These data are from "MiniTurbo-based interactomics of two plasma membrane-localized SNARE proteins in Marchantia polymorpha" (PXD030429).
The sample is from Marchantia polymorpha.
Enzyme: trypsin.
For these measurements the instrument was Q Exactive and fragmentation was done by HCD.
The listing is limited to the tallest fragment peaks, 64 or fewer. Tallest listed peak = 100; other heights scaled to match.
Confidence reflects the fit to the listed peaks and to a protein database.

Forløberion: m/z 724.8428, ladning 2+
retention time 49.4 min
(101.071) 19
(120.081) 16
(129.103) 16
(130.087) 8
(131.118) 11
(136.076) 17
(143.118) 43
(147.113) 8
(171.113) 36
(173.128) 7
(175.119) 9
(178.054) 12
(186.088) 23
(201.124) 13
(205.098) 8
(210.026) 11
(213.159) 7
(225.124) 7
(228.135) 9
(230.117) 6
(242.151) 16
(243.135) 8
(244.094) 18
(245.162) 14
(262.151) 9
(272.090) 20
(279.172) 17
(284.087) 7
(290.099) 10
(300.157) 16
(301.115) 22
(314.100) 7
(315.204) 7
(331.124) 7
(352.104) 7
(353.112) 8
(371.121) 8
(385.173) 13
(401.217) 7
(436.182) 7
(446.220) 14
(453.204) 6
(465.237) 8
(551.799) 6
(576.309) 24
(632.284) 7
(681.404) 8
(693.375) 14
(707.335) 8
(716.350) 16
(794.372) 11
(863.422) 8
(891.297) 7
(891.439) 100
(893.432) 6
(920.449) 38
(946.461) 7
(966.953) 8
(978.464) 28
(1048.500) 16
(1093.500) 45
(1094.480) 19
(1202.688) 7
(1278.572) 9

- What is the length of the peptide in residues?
  14 residues in total.

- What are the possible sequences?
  {"GLGQDSPSMSNLSR": 0.99}

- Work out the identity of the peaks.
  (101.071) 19 Imm-Q
(120.081) 16 n/a
(129.103) 16 n/a
(130.087) 8 n/a
(131.118) 11 n/a
(136.076) 17 n/a
(143.118) 43 a2
(147.113) 8 n/a
(171.113) 36 b2
(173.128) 7 n/a
(175.119) 9 y1
(178.054) 12 n/a
(186.088) 23 n/a
(201.124) 13 n/a
(205.098) 8 n/a
(210.026) 11 n/a
(213.159) 7 n/a
(225.124) 7 n/a
(228.135) 9 b3
(230.117) 6 n/a
(242.151) 16 n/a
(243.135) 8 n/a
(244.094) 18 n/a
(245.162) 14 n/a
(262.151) 9 y2
(272.090) 20 n/a
(279.172) 17 n/a
(284.087) 7 n/a
(290.099) 10 n/a
(300.157) 16 n/a
(301.115) 22 internal GQD
(314.100) 7 n/a
(315.204) 7 n/a
(331.124) 7 internal QDS
(352.104) 7 n/a
(353.112) 8 n/a
(371.121) 8 n/a
(385.173) 13 n/a
(401.217) 7 n/a
(436.182) 7 n/a
(446.220) 14 y8^2+
(453.204) 6 b5-18
(465.237) 8 n/a
(551.799) 6 n/a
(576.309) 24 y5
(632.284) 7 n/a
(681.404) 8 n/a
(693.375) 14 n/a
(707.335) 8 n/a
(716.350) 16 n/a
(794.372) 11 n/a
(863.422) 8 n/a
(891.297) 7 n/a
(891.439) 100 y8
(893.432) 6 n/a
(920.449) 38 n/a
(946.461) 7 n/a
(966.953) 8 n/a
(978.464) 28 y9
(1048.500) 16 n/a
(1093.500) 45 y10
(1094.480) 19 n/a
(1202.688) 7 n/a
(1278.572) 9 y12

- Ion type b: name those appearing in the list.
  b2 and b3.

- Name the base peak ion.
  m/z 891.439 is labelled y8, which refers to the last 8 residues (PSMSNLSR), charge 1+.

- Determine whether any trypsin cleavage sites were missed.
  It has none.

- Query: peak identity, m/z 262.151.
  The peak at m/z 262.151 is y2: the last 2 residues (SR), charge 1+.